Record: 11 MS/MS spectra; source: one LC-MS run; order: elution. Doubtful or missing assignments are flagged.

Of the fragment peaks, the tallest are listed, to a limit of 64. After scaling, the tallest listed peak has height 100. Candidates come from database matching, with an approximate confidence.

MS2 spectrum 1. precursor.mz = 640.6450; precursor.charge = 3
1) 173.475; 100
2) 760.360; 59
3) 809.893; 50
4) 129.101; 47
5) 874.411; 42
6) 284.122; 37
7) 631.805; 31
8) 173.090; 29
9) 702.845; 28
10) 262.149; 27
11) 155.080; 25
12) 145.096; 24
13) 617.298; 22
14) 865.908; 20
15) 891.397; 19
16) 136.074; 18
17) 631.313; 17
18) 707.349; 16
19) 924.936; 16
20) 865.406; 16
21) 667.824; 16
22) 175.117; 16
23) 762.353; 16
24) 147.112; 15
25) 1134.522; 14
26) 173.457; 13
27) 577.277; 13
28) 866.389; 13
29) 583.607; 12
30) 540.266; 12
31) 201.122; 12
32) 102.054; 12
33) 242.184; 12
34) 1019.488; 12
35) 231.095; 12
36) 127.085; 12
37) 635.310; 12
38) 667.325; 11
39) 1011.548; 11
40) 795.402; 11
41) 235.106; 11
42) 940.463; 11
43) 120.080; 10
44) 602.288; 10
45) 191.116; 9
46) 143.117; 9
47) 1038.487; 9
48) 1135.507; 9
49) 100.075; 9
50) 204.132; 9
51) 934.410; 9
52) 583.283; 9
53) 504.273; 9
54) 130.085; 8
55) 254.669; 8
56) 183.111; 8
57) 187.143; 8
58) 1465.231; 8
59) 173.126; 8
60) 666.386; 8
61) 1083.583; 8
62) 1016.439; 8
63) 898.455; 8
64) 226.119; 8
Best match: ATEVDAAKDKEEELESR
P(correct): 99%
Calculated monoisotopic mass: 1918.9120 Da
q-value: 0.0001
Residues whose order the peaks leave open: L14-E15
Ion assignments:
ion	m/z
immonium E	102.054
a_2	145.096
b_2-H2O	155.080
b_2	173.090
y_1	175.117
internal-TE	231.095
y_2	262.149
b_3-H2O	284.122
y_4	504.273
y_14^3+	540.266
y_10^2+	631.805
y_11^2+	667.325
y_11^2+ M+1	667.824
y_12^2+	702.845
y_13^2+	760.360
y_6	762.353
y_14^2+	809.893
y_15-H2O^2+	865.406
y_15-H2O^2+ M+1	865.908
y_15^2+	874.411
y_7	891.397
y_16^2+	924.936
y_8	1019.488
y_9	1134.522

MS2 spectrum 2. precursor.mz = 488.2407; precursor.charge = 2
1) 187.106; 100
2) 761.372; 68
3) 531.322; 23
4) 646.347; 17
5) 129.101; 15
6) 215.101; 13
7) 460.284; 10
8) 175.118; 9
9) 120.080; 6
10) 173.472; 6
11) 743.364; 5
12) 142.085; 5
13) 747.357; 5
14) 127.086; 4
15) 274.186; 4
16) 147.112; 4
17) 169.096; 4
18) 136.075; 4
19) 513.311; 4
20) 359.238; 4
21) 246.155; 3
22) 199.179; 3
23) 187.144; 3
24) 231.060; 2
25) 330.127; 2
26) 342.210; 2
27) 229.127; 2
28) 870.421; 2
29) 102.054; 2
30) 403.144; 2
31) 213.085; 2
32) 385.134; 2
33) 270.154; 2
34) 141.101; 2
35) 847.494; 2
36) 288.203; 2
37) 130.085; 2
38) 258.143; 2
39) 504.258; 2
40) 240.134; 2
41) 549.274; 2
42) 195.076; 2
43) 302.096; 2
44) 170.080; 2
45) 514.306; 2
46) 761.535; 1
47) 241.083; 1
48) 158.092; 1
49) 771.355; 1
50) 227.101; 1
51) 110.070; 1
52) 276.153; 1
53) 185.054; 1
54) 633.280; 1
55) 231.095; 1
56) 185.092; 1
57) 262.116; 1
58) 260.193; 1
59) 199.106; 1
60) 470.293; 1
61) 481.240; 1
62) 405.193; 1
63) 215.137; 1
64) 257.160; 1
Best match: DVDDATLAR
P(correct): 99%
Calculated monoisotopic mass: 974.4669 Da
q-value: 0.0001
Residues whose order the peaks leave open: D1-V2
Ion assignments:
ion	m/z
y_1-NH3	158.092
y_1	175.118
a_2	187.106
internal-TL-CO	187.144
b_2	215.101
internal-TL	215.137
y_2-NH3	229.127
internal-DD	231.060
y_2	246.155
y_5-H2O^2+	257.160
internal-DDA	302.096
b_3	330.127
y_3-NH3	342.210
y_3	359.238
internal-DDAT	403.144
y_4	460.284
y_5-H2O	513.311
y_5	531.322
y_6	646.347
y_7-H2O	743.364
y_7	761.372

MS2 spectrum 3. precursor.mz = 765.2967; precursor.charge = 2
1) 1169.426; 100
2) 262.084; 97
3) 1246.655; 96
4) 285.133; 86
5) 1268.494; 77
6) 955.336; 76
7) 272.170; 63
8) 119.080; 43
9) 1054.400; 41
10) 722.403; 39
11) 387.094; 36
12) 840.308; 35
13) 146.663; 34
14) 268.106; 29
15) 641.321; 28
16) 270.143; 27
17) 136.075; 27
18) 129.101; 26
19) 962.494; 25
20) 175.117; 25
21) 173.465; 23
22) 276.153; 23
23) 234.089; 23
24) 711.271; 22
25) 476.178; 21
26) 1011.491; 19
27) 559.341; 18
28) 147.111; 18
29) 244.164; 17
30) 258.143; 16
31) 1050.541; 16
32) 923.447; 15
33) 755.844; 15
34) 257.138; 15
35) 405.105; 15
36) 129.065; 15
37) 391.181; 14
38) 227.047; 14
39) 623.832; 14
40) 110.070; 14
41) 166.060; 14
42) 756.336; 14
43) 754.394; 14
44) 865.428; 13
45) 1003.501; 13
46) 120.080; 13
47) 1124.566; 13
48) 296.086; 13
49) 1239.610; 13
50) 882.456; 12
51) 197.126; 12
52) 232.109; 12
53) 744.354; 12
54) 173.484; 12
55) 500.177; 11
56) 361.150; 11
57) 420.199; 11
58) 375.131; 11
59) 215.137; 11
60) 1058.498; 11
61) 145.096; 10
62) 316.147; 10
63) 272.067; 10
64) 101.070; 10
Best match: TC(cam)VDVDEC(cam)MMNR
P(correct): 99%
Calculated monoisotopic mass: 1528.5779 Da
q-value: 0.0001
Residues whose order the peaks leave open: T1-C2, C8-M9, M10-N11
Ion assignments:
ion	m/z
y_1	175.117
a_2	234.089
b_2	262.084
b_3	361.150
internal-C(cam)VD	375.131
y_3	420.199
b_4	476.178
y_5	711.271
y_6	840.308
y_7	955.336
y_8	1054.400
y_9	1169.426
y_10	1268.494
Likely co-fragmented peptide: EC(cam)DLEQIHLDEK [z=2] - y_1 147.111, y_2 276.153, y_3 391.181, b_3 405.105, y_5 641.321, y_7 882.456, y_10 1239.610

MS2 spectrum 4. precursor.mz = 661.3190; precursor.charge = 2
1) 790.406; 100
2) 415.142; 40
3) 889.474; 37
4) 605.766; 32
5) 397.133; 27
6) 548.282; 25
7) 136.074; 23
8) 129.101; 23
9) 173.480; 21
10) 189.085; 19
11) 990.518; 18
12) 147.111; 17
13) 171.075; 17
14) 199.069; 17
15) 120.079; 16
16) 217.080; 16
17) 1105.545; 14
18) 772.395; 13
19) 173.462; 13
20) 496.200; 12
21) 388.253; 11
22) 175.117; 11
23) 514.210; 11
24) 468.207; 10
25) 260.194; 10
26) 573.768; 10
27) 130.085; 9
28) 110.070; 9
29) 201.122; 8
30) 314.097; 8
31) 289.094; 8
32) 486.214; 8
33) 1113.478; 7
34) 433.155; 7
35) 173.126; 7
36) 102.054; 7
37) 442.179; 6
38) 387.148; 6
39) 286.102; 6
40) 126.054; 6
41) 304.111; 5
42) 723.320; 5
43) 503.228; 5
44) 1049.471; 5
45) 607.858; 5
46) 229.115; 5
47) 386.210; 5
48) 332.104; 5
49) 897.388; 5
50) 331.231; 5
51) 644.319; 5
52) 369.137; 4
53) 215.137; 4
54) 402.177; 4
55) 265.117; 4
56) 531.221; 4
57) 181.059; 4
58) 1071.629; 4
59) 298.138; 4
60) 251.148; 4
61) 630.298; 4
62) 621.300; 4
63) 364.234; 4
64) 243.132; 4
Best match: ESDTVELC(cam)GALK
P(correct): 99%
Calculated monoisotopic mass: 1320.6231 Da
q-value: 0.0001
Residues whose order the peaks leave open: E1-S2, E6-L7
Ion assignments:
ion	m/z
a_1	102.054
y_1-H2O	129.101
y_1-NH3	130.085
y_1	147.111
internal-TV-CO	173.126
a_2	189.085
b_2-H2O	199.069
internal-TV	201.122
internal-EL-CO	215.137
b_2	217.080
internal-VE	229.115
internal-EL	243.132
y_2	260.194
internal-C(cam)GA	289.094
a_3	304.111
b_3-H2O	314.097
y_3	331.231
b_3	332.104
y_4	388.253
internal-LC(cam)GA	402.177
b_4-H2O	415.142
b_4	433.155
b_5-H2O	514.210
y_5	548.282
y_7-H2O	772.395
y_7	790.406
y_8	889.474
y_9	990.518
y_10	1105.545

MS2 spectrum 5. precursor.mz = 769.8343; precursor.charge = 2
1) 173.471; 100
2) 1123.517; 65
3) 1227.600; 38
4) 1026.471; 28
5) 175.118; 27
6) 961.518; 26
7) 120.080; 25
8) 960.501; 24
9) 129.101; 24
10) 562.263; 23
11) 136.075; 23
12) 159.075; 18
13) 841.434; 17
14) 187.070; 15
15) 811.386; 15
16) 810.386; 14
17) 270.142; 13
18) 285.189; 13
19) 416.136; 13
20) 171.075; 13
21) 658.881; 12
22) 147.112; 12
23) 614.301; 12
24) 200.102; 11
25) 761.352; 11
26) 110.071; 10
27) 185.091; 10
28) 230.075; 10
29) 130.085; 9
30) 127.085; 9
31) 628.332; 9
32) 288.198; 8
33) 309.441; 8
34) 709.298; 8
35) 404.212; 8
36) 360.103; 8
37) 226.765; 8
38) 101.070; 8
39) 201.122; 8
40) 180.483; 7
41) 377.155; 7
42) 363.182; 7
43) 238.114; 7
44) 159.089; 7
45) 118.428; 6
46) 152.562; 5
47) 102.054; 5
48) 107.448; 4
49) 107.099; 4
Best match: DANDPSEYTEELR
P(correct): 99%
Calculated monoisotopic mass: 1537.6532 Da
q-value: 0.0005
Residues whose order the peaks leave open: D1-A2, N3-D4, S6-E7, Y8-E11
Ion assignments:
ion	m/z
immonium E	102.054
immonium Y	136.075
a_2	159.075
y_1	175.118
b_2	187.070
y_2	288.198
b_4	416.136
y_9^2+	562.263
y_6	810.386
y_6 M+1	811.386
y_8	1026.471
y_9	1123.517

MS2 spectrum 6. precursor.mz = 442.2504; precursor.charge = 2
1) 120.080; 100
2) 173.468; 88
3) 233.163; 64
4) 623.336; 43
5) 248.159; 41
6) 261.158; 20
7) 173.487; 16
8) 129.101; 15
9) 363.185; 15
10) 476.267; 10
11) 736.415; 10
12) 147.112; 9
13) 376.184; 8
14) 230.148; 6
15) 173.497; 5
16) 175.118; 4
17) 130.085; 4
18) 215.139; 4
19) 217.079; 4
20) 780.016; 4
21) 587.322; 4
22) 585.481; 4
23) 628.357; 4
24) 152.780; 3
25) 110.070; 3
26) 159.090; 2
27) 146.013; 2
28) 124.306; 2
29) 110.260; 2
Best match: FLFLDTK
P(correct): 99%
Calculated monoisotopic mass: 882.4851 Da
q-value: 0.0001
Residues whose order the peaks leave open: none
Ion assignments:
ion	m/z
immonium F	120.080
y_1-H2O	129.101
y_1-NH3	130.085
y_1	147.112
internal-DT	217.079
y_2-H2O	230.148
a_2	233.163
y_2	248.159
b_2	261.158
y_3	363.185
internal-FLD	376.184
y_4	476.267
y_5	623.336
y_6	736.415

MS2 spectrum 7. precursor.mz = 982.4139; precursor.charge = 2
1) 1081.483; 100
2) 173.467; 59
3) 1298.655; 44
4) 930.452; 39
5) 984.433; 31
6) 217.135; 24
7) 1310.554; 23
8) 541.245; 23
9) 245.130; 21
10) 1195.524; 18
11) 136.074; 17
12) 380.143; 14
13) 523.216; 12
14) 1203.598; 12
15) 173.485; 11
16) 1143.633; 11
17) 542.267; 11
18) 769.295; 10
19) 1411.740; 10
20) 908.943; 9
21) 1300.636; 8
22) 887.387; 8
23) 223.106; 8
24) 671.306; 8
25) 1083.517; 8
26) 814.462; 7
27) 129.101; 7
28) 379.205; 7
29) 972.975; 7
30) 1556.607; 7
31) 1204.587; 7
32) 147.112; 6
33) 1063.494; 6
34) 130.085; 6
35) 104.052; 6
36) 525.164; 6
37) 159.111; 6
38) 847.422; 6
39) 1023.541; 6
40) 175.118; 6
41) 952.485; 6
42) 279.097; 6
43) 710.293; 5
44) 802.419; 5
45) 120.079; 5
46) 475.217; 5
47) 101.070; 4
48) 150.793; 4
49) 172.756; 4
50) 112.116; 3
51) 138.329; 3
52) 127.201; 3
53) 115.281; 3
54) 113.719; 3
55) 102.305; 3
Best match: MLYDMDNPPSEEYFGR
P(correct): 99%
Calculated monoisotopic mass: 1962.8128 Da
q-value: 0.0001
Residues whose order the peaks leave open: M1-L2, S10-E11, F14-G15
Ion assignments:
ion	m/z
immonium M	104.052
immonium F	120.079
immonium Y	136.074
y_1	175.118
a_2	217.135
b_2	245.130
internal-YD	279.097
y_3	379.205
b_4	523.216
y_9^2+	541.245
y_4	542.267
y_5	671.306
y_7	887.387
y_8	984.433
y_9	1081.483
y_10	1195.524
y_11	1310.554
y_13	1556.607

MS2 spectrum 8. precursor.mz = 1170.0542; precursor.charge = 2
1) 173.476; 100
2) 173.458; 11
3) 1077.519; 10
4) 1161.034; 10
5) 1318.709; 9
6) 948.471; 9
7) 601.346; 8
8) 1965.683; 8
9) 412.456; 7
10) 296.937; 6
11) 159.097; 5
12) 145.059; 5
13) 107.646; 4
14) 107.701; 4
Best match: GLSDDTTDESLKEAFEGAINAR
P(correct): 60%
Ion assignments:
ion	m/z
y_6	601.346
y_9	948.471
y_10	1077.519
precursor-H2O^2+	1161.034
y_12	1318.709

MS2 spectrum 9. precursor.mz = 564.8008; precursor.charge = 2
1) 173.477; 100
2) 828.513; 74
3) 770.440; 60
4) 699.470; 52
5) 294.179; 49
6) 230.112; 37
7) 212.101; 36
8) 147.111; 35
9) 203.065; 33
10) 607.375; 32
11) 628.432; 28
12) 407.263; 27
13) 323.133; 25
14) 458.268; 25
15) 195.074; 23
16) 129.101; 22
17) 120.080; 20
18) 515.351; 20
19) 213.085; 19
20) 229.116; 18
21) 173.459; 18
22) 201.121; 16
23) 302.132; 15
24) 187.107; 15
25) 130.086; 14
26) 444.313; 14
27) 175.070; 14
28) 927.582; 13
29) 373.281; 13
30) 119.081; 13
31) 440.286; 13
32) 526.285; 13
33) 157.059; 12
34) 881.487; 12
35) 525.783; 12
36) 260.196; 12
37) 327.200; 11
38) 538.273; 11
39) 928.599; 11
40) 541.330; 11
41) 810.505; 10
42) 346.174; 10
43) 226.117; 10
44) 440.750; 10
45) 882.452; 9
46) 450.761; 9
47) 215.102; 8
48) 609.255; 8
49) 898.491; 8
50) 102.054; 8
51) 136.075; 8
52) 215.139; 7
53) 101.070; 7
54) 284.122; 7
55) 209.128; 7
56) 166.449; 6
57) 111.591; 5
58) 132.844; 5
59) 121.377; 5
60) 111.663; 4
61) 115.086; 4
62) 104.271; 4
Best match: (ac)-STQYSILFK
P(correct): 99%
Calculated monoisotopic mass: 1127.5863 Da
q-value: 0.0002
Residues whose order the peaks leave open: S1-T2
Ion assignments:
ion	m/z
immonium Q	101.070
a_1	102.054
immonium F	120.080
y_1-H2O	129.101
y_1-NH3	130.086
immonium Y	136.075
y_1	147.111
b_2-H2O	213.085
y_2	294.179
y_3	407.263
y_7-H2O^2+	440.750
y_5	607.375
b_5	609.255
y_6	770.440
y_7	898.491
Likely co-fragmented peptide: SDVEALAALLK [z=2] - b_2 203.065, y_2 260.196, b_3 302.132, y_3 373.281, y_4 444.313, y_5 515.351, y_6 628.432, y_7 699.470, y_8 828.513, y_9 927.582

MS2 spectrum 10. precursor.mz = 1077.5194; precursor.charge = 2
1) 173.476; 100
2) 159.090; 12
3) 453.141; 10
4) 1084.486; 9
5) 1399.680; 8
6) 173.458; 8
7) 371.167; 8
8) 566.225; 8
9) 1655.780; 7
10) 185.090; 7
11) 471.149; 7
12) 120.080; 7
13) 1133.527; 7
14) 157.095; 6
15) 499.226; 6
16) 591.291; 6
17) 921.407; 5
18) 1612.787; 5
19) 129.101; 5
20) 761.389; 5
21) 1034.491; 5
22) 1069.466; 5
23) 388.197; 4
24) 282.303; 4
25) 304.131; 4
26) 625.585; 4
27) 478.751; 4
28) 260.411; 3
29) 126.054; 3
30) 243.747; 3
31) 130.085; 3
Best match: SPWQGAQTTIYC(cam)AVDESLK
P(correct): 90%
Calculated monoisotopic mass: 2153.0099 Da
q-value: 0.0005
Residues whose order the peaks leave open: S1-P2, G5-I10, Y11-C12, A13-V14, D15-K19
Ion assignments:
ion	m/z
y_1-H2O	129.101
y_1-NH3	130.085
a_2	157.095
immonium W	159.090
b_2	185.090
b_3	371.167
b_4	499.226
y_5	591.291
y_7	761.389
y_9	1084.486
y_15	1655.780

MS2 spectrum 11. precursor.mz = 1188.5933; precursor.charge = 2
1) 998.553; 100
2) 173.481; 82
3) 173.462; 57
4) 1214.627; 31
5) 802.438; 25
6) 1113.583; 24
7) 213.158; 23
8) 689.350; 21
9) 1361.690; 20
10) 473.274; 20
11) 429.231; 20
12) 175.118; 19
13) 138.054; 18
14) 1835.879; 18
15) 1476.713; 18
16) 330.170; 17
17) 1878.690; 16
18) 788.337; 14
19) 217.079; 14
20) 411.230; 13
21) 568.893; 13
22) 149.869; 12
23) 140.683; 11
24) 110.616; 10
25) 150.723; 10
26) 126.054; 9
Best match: LVSELTEQDFTDPVLTDALNR
P(correct): 90%
Calculated monoisotopic mass: 2375.1856 Da
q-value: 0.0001
Residues whose order the peaks leave open: L1-V2, S3-E4, L5-Q8, P13-V14, T16-D17, A18-N20
Ion assignments:
ion	m/z
y_1	175.118
b_2	213.158
internal-SE	217.079
b_4	429.231
y_4	473.274
y_6	689.350
y_7	802.438
y_9	998.553
y_10	1113.583
y_11	1214.627
y_12	1361.690
y_13	1476.713

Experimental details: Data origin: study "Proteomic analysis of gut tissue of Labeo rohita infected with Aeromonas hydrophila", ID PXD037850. Source species: Labeo rohita. Experimental condition: material: intestine tissue; treatment: vehicle (PBS injection); time: 48 hours post infection. The proteins were cleaved with trypsin. Fragmentation was carried out by HCD, with Orbitrap Fusion as the instrument.